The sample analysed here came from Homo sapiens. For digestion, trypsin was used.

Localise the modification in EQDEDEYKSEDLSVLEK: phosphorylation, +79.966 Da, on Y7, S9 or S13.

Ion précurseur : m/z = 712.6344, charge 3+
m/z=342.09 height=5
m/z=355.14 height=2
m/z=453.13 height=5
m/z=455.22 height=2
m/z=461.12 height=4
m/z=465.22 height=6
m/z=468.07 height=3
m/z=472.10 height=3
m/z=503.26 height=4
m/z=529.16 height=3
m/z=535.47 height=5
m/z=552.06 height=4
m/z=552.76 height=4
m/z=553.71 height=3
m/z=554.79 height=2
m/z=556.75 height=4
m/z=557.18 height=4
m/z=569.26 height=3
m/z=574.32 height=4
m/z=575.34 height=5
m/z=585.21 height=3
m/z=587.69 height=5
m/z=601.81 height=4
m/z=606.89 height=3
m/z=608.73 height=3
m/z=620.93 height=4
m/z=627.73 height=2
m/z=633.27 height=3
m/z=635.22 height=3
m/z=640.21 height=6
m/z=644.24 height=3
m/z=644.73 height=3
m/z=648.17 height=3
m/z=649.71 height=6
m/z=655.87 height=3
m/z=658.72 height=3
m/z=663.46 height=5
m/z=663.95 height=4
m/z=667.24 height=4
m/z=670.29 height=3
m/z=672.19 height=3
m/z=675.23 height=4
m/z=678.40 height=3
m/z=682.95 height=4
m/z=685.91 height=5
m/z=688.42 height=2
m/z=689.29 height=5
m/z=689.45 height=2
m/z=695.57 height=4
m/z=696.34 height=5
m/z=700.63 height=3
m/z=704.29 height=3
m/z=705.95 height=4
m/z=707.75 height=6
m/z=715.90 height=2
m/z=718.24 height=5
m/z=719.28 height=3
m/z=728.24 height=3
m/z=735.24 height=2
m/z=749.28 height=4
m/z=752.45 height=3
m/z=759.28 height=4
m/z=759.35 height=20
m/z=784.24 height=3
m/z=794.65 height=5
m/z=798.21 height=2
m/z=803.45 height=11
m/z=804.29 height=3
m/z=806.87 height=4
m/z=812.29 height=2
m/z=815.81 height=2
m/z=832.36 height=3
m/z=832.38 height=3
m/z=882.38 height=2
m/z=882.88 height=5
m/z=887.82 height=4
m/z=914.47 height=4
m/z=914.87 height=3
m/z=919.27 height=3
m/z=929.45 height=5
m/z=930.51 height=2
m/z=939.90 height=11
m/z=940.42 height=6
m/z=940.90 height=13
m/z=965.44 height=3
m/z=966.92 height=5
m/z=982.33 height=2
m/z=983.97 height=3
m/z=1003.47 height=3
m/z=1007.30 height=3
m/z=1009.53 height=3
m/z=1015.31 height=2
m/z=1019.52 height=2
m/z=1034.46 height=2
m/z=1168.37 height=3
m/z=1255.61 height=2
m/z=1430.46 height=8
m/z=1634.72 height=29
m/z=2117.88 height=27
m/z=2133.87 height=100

Compatible with y10^2 at 574.32 and y9 at 1019.52: Y7. Not compatible: S9. The site that agrees with y10^2 at 574.32, y5 at 575.34 and y7 at 803.45 is Y7 and not S13. The peptide is EQDEDEY(+79.97)KSEDLSVLEK, with the modification on Y7.

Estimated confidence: 98%
What each peak is: y10^2 (574.32); y5 (575.34); b10-NH3^2 (658.72); y6 (688.42); b6-H2O (728.24); y7 (803.45); b13-H2O^2 (815.81); y14^2 (882.38); y8-H2O (914.47); y15^2 (939.90); y9 (1019.52); b11-H2O (1430.46); y13 (1634.72)